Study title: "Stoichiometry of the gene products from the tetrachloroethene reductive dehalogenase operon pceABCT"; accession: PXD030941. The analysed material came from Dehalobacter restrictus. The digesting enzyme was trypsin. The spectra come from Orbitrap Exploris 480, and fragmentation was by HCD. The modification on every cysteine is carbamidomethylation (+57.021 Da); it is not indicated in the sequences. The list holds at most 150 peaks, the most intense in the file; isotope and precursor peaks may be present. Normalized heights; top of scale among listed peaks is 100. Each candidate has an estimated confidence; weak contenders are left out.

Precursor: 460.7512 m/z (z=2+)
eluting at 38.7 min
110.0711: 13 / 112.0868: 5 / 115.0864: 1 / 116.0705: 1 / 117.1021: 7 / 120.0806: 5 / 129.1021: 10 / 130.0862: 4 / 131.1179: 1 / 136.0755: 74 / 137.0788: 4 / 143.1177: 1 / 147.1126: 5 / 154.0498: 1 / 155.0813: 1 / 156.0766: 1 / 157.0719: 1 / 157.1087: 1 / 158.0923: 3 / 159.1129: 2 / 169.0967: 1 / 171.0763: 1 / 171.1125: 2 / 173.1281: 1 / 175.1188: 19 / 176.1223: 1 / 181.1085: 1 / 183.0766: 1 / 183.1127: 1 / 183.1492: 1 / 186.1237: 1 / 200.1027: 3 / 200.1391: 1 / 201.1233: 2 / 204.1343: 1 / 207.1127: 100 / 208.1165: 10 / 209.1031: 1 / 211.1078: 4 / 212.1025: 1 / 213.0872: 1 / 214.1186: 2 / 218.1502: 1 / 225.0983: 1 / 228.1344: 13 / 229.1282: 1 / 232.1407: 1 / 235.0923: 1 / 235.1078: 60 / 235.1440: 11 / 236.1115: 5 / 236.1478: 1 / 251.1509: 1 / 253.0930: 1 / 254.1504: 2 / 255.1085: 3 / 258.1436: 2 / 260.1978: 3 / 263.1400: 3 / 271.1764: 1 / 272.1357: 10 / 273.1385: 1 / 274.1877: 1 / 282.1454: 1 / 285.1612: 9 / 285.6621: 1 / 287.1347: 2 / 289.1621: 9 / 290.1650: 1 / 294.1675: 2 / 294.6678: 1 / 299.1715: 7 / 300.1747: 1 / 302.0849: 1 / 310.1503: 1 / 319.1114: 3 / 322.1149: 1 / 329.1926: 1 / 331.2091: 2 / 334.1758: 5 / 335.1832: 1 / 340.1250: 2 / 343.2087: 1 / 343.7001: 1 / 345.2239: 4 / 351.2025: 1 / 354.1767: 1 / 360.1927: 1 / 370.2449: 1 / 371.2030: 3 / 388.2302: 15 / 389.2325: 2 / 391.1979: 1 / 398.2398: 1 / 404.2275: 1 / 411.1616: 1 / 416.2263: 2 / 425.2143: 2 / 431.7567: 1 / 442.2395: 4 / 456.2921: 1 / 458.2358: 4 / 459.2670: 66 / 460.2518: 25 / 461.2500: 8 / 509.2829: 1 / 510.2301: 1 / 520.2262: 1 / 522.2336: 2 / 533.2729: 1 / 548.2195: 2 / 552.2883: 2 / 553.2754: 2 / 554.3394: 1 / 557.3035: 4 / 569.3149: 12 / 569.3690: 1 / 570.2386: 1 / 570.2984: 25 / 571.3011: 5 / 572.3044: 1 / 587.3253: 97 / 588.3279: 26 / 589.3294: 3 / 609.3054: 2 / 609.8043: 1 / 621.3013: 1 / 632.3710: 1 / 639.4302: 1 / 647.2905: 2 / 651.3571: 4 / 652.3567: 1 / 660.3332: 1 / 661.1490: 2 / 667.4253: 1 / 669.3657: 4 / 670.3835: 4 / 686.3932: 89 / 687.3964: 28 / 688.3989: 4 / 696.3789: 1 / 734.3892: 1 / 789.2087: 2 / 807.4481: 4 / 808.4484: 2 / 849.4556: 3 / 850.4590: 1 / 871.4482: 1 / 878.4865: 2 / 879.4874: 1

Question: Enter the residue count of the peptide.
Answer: It contains 8 residues.

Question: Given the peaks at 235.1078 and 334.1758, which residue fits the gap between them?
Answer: Observed 99.0680, residue mass 99.0684, matched to valine (V).

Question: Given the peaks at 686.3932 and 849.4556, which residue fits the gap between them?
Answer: Taking the difference yields 163.0624, in agreement with tyrosine (Y), residue mass 163.0633.

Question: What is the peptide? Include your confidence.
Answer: AYVQAVNR 99%

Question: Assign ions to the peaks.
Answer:
- y1, 175.1188
- y2, 289.1621
- y3, 388.2302
- y5, 587.3253
- y5++, 294.1675
- y6, 686.3932
- y6++, 343.7001
- y7, 849.4556
- b2, 235.1078
- b3, 334.1758
- b5, 533.2729
- y1-H2O, 157.1087
- y1-NH3, 158.0923
- y2-NH3, 272.1357
- y3-NH3, 371.2030
- y4-NH3, 442.2395
- y5-NH3, 570.2984
- y6-NH3, 669.3657
- y6-NH3++, 335.1832
- a2, 207.1127
- int AV-CO, 143.1177
- int AV, 171.1125
- int VN-CO, 186.1237
- int QA, 200.1027
- int VQ-CO, 200.1391
- int VN, 214.1186
- int VQ, 228.1344
- int YV-CO, 235.1440
- int YV, 263.1400
- int VQA, 299.1715
- int YVQ, 391.1979
- int VQAV, 398.2398
- R-NH3 immonium, 112.0868
- Y immonium, 136.0755
- Y immonium isotope, 137.0788
- y1 isotope, 176.1223
- a2 isotope, 208.1165
- b2 isotope, 236.1115
- int YV-CO isotope, 236.1478
- y2-NH3 isotope, 273.1385
- y2 isotope, 290.1650
- y5++ isotope, 294.6678
- int VQA isotope, 300.1747
- y3 isotope, 389.2325
- y5-NH3 isotope, 571.3011
- y5-NH3 2nd isotope, 572.3044
- y5 isotope, 588.3279
- y5 2nd isotope, 589.3294
- y6 isotope, 687.3964
- y6 2nd isotope, 688.3989
- y7 isotope, 850.4590
Probably mixed in: VSDHAHLVEAM[Oxidation]R, 3+, precursor 460.89. Ions: b5 510.2301, y4 522.2336, y5 621.3013, b6 647.2905, y6 734.3892, y7 871.4482